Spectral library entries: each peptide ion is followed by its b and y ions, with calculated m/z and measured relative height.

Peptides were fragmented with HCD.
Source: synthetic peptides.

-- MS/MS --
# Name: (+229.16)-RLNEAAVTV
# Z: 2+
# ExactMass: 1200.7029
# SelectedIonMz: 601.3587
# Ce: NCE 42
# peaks
- 118.086 9 [y1]
- 219.134 38 [y2]
- 371.724 46 [b4++]
- 386.271 5 [b1]
- 407.243 74 [b5++]
- 442.761 100 [b6++]
- 492.295 21 [b7++]
- 542.819 5 [b8++]
- 613.398 3 [b3]
- 742.441 16 [b4]
- 813.478 22 [b5]
- 884.515 51 [b6]
- 983.584 7 [b7]

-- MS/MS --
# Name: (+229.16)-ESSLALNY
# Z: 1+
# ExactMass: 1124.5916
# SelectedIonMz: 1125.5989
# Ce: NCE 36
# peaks
- 296.124 2 [y2]
- 359.213 31 [b1]
- 446.245 29 [b2]
- 533.277 89 [b3]
- 646.361 96 [b4]
- 717.398 100 [b5]
- 830.482 21 [b6]
- 944.525 11 [b7]

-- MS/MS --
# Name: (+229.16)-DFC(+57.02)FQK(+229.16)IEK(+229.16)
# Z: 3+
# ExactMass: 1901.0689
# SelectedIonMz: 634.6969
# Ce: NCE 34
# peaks
- 345.197 100 [b1]
- 376.276 81 [y1]
- 488.334 32 [y4++]
- 492.266 23 [b2]
- 505.318 59 [y2]
- 552.363 25 [y5++]
- 618.402 48 [y3]
- 625.897 39 [y6++]
- 642.844 78 [b6++]
- 652.296 31 [b3]
- 699.386 29 [b7++]
- 705.913 32 [y7++]
- 763.908 34 [b8++]
- 779.447 72 [y8++]
- 799.365 12 [b4]
- 927.423 15 [b5]
- 975.660 8 [y4]

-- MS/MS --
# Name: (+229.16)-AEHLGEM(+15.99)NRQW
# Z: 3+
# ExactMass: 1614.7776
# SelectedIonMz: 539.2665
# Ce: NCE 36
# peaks
- 205.097 3 [y1]
- 284.158 45 [b3++]
- 301.207 7 [b1]
- 340.700 6 [b4++]
- 369.211 12 [b5++]
- 430.250 88 [b2]
- 433.732 8 [b6++]
- 489.257 5 [y3]
- 507.250 1 [b7++]
- 564.271 1 [b8++]
- 567.309 100 [b3]
- 603.300 11 [y4]
- 642.322 3 [b9++]
- 680.393 3 [b4]
- 706.351 1 [b10++]
- 737.414 2 [b5]
- 750.335 8 [y5]
- 866.457 2 [b6]
- 879.378 4 [y6]
- 936.399 23 [y7]
- 1049.483 4 [y8]

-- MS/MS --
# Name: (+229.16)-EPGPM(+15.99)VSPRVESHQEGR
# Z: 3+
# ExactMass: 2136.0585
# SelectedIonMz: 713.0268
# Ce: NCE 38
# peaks
- 175.119 35 [y1]
- 181.095 15 [y3++]
- 232.140 60 [y2]
- 313.654 3 [y5++]
- 357.170 2 [y6++]
- 359.213 100 [b1]
- 361.183 10 [y3]
- 456.266 7 [b2]
- 471.225 4 [y8++]
- 489.242 12 [y4]
- 513.287 66 [b3]
- 597.802 20 [y10++]
- 598.818 4 [b9++]
- 610.340 5 [b4]
- 626.300 15 [y5]
- 641.318 9 [y11++]
- 690.853 9 [y12++]
- 712.874 2 [b11++]
- 713.333 40 [y6]
- 757.375 7 [b5]
- 841.407 2 [y15++]
- 842.375 20 [y7]
- 941.444 21 [y8]
- 1194.597 2 [y10]

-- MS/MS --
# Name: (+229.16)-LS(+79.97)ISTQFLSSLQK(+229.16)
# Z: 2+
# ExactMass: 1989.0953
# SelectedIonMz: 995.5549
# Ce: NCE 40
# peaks
- 343.254 87 [b1]
- 376.276 100 [y1]
- 504.334 74 [y2]
- 510.253 10 [b2]
- 617.418 34 [y3]
- 623.337 4 [b3]
- 704.450 37 [y4]
- 791.482 62 [y5]
- 904.567 34 [y6]
- 939.475 2 [b6]
- 1051.635 27 [y7]
- 1086.543 2 [b7]
- 1179.693 12 [y8]
- 1280.741 10 [y9]
- 1367.773 18 [y10]
- 1480.857 7 [y11]

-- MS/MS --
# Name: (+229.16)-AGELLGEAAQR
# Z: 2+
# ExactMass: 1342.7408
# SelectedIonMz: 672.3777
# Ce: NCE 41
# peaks
- 175.119 94 [y1]
- 301.207 30 [b1]
- 303.178 11 [y2]
- 358.229 20 [b2]
- 374.215 11 [y3]
- 445.252 61 [y4]
- 487.271 100 [b3]
- 574.294 4 [y5]
- 600.355 92 [b4]
- 631.316 22 [y6]
- 713.440 50 [b5]
- 744.400 19 [y7]
- 770.461 55 [b6]
- 857.484 26 [y8]
- 899.504 60 [b7]
- 970.541 27 [b8]
- 986.527 5 [y9]
- 1041.578 10 [b9]
- 1043.548 25 [y10]